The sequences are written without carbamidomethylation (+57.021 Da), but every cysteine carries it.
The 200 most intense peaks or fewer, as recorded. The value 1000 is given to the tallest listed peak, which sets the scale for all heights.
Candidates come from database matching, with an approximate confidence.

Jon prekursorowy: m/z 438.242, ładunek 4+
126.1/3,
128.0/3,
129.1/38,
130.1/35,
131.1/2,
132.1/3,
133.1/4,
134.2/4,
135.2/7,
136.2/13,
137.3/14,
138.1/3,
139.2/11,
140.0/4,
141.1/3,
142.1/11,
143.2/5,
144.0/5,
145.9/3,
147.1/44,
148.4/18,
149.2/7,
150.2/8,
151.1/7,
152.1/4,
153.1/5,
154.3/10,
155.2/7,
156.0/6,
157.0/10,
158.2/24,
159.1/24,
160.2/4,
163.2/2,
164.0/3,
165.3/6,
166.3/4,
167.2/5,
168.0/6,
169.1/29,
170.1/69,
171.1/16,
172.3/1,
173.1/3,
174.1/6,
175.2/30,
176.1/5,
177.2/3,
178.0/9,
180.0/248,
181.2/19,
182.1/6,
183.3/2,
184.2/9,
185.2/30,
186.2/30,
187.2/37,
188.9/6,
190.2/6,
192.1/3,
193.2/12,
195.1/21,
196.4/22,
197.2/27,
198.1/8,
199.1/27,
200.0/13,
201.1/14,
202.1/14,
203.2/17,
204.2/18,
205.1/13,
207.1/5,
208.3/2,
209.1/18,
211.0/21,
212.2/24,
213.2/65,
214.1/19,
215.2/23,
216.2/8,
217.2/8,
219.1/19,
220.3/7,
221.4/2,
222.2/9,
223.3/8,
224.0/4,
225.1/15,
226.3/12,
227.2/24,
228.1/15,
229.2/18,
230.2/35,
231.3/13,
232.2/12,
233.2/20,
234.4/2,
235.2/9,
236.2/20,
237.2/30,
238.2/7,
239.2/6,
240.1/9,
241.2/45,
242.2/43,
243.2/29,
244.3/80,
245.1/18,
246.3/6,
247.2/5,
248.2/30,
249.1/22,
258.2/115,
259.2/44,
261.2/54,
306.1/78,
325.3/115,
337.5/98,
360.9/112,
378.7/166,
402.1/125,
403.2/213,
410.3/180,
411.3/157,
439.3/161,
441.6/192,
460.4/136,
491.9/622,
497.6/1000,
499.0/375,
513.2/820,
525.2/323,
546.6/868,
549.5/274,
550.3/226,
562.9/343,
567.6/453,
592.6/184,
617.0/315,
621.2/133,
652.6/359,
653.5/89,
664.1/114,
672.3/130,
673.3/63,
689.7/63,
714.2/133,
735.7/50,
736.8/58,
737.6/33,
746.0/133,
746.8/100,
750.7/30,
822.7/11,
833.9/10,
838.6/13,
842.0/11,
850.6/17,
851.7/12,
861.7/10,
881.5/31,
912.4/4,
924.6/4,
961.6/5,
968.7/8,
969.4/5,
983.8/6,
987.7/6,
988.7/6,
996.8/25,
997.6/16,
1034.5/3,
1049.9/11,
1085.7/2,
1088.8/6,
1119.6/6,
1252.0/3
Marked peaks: 147.1 -> y1 +K; 187.2 -> y3++ +LI; 881.5 -> y8; 441.6 -> y8++; 996.8 -> y9 +N(+0.98); 499.0 -> y9++; 378.7 -> y10+++ +H; 617.0 -> y11++ +V; 652.6 -> y12++ +A; 546.6 -> y14+++ +M(+15.99)W; 261.2 -> b2 +IM(+15.99); 592.6 -> b10++; 129.1 -> y1-H2O; 549.5 -> y5-H2O; 233.2 -> a2; 497.6 -> y13+++ or b13+++; 567.6 -> y10++ or y5; 159.1 -> W immonium; 997.6 -> y9 13C
Candidate peptides:
1) IM(+15.99)WAVHN(+0.98)GTRPPLIK | 90%
Modifications: oxidation on M2 and deamidation on N7; Elemental formula: C80H128N22O20S; Theoretical neutral mass: 1748.9396 Da; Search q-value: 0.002; Species: Homo sapiens; Order taken from the database: G8-R10

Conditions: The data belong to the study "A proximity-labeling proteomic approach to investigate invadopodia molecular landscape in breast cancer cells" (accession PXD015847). Sample organism: Homo sapiens. BioID proximity biotinylation was used to map the in-cell neighbours of the invadopodia protein Tks5 in MDA-MB-231 breast cancer cells seeded on gelatin. Biotinylated proteins captured from cells expressing full-length Tks5-BirA*, PX-domain-deleted Tks5-BirA* (short form, not localized to invadopodia) or BirA* alone were compared by label-free quantification, with biological duplicates each injected three times. Sample details: strain: MDA-MB-231; material: cells; extract: avidin pulldown of biotinylated proteins. Protease for the digest: trypsin. MS instrument: LTQ Orbitrap Velos. Low-resolution MS/MS; allow 0.5 m/z on fragment masses.